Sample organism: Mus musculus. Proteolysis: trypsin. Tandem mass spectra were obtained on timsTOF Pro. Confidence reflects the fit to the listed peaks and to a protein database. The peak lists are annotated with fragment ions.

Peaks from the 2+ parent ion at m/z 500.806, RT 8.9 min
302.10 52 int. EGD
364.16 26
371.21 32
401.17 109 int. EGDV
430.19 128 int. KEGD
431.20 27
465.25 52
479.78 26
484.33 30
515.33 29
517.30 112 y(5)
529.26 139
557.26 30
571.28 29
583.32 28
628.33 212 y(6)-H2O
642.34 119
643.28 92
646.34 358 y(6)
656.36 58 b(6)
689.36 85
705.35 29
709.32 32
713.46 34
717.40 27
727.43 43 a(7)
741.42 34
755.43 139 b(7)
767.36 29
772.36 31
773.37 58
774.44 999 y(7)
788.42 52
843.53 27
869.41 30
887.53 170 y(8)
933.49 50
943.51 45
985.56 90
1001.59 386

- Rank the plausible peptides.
  LIKEGDVVK (prob. 0.99)

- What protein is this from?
  ATP synthase F(1) complex subunit alpha, mitochondrial (Atp5f1a, Q03265), residues 124 to 132.

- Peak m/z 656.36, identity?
  m/z 656.36 represents b(6), namely the first 6 residues (LIKEGD), charge 1+.

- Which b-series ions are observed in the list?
  b6 and b7.